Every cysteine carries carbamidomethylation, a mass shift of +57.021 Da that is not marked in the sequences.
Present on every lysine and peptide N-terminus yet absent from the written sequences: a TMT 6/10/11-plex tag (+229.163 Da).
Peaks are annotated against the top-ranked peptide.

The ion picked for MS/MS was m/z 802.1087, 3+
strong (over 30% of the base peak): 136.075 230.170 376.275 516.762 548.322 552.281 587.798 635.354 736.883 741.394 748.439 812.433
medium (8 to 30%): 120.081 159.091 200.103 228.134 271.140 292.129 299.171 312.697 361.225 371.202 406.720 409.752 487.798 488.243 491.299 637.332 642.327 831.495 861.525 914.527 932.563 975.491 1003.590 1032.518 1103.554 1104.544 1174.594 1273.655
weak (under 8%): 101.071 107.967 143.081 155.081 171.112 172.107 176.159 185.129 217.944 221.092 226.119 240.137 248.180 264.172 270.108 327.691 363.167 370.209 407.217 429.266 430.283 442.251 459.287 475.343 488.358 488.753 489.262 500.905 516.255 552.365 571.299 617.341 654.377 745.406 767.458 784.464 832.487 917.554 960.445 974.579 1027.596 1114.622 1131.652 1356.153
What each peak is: 376.275: y1 | 491.299: y2 | 548.322: y3 | 635.354: y4 | 748.439: y5 | 861.525: y6 | 932.563: y7 | 1003.590: y8 | 1131.652: y9 | 442.251: b2 | 571.299: b3 | 642.327: b4 | 741.394: b5 | 812.433: b6 | 975.491: b7 | 1032.518: b8 | 1103.554: b9 | 1174.594: b10 | 1273.655: b11 | 617.341: y4-H2O | 1114.622: y9-NH3 | 143.081: internal AA | 171.112: internal AV | 172.107: internal QA-CO | 185.129: internal AI | 200.103: internal QA | 221.092: internal YG | 228.134: internal VQ | 271.140: internal QAA | 292.129: internal AYG | 299.171: internal AVQ | 363.167: internal AYGA | 370.209: internal AAVQ | 101.071: Q immonium | 136.075: Y immonium | 230.170: whole tag
Interpretation: PDEAVAYGAAVQAAILSGDK
Estimated probability: 99%
Lower-ranked matches: none
PTMs: only the fixed ones
Monoisotopic mass: 2403.3051 Da
Cleavage: one end was not made by the enzyme

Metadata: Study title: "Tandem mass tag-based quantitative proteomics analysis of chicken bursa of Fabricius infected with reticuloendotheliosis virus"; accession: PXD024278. The sample was taken from Gallus gallus. The sample: strain: specific-pathogen-free chicken; material: bursa of Fabricius; fraction: 5. The enzyme used for digestion was trypsin. The spectra come from Q Exactive Plus, and fragmentation was by HCD.